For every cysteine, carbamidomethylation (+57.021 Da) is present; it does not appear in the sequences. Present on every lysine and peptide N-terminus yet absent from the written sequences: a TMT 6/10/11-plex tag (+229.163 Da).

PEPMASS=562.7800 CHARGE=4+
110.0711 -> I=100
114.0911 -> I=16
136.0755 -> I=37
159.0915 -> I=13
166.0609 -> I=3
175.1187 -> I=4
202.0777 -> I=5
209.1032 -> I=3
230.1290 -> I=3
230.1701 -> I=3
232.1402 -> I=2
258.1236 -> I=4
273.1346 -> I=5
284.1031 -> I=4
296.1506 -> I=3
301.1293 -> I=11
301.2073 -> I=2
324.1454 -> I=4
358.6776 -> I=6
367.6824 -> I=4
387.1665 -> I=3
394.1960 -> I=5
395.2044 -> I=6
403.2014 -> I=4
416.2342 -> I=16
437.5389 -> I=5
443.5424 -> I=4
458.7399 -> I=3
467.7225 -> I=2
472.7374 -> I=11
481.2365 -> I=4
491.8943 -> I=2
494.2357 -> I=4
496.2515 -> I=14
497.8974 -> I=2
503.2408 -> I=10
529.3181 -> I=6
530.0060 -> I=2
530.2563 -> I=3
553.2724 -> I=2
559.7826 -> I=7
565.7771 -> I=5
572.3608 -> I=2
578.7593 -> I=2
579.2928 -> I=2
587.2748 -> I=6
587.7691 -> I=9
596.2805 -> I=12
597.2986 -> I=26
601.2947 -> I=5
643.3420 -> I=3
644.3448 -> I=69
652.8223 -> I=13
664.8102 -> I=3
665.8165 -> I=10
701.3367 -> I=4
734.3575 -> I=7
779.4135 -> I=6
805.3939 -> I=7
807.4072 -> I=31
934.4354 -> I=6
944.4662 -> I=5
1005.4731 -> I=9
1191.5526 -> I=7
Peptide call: ADIDYHWAEAHTTYGRL
ID confidence: firm
Mods: only the fixed ones | Elemental formula: C99[13C]4H147N26[15N]O30 | Mass error: -0.1 ppm | Bond coverage: 10 of 16 | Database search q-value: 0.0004 | Source protein: Small ribosomal subunit protein uS3 (rpsC, A0A1Z3W7F5) | Protein positions: 179-195
Assigned peaks: 110.0711 imm H, 114.0911 y1-H2O, 136.0755 imm Y, 159.0915 imm W, 209.1032 int(AH), 230.1290 int(WA-CO), 230.1701 tag ion, 258.1236 int(WA), 273.1346 int(YH-CO), 296.1506 int(HW-CO), 301.1293 int(YH), 301.2073 b1, 324.1454 int(HW), 387.1665 int(WAE), 416.2342 b2, 472.7374 b6^2, 481.2365 y12^3, 529.3181 b3, 559.7826 y10^2, 565.7771 b7^2, 601.2947 b8^2, 644.3448 b4, 652.8223 y11^2, 665.8165 b9^2, 701.3367 b10^2, 779.4135 a5, 807.4072 b5, 944.4662 b6

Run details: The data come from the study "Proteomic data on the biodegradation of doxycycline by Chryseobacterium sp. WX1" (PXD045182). The sample originates from Chryseobacterium sp. P567. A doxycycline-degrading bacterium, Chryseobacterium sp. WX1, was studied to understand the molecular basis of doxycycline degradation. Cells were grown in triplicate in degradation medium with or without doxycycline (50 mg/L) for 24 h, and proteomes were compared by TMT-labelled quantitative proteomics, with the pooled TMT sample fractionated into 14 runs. Recorded for this sample: strain: WX1; material: cells; time: 24 h; medium: doxycycline degradation medium. Proteins were cut into peptides with trypsin. Which instrument and fragmentation? Orbitrap Exploris 480 and HCD.